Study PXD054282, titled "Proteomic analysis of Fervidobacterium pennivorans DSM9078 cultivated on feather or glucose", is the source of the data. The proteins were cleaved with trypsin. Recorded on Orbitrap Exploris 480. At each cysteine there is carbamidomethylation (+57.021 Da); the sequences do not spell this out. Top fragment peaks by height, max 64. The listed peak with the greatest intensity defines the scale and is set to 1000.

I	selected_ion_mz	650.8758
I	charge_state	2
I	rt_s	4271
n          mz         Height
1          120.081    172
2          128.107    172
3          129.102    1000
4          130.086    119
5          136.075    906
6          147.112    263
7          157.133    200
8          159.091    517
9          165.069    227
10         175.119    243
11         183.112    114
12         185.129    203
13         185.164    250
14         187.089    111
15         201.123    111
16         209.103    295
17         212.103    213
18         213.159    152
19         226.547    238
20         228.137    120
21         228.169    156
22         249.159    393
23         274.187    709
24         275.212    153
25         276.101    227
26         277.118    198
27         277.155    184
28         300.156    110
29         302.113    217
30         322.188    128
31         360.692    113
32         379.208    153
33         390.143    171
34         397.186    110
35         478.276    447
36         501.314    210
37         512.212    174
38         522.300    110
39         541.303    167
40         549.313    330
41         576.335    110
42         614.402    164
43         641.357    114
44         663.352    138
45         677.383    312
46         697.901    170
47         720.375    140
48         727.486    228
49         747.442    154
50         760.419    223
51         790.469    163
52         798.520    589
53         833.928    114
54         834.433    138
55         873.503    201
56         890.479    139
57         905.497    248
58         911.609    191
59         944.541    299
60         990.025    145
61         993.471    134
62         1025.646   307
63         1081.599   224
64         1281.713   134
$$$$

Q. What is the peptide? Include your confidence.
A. M[Oxidation]QNIALLGVVAR (prob. 99%)

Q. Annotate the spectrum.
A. 175.119 is y1, 212.103 is b2-CH4SO, 276.101 is b2, 390.143 is b3, 501.314 is y5, 614.402 is y6, 727.486 is y7, 798.520 is y8, 911.609 is y9, 1025.646 is y10

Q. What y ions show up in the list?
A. y1, y5, y6, y7, y8, y9 and y10.

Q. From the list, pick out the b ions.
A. b2 and b3.

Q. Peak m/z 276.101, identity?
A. The ion observed at m/z 276.101 is b2. It represents the first 2 residues (MQ), charge 1+.

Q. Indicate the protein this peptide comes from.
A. 2-oxoacid:ferredoxin oxidoreductase, gamma subunit (Ferpe_0302, H9UAA0), residues 140 to 151.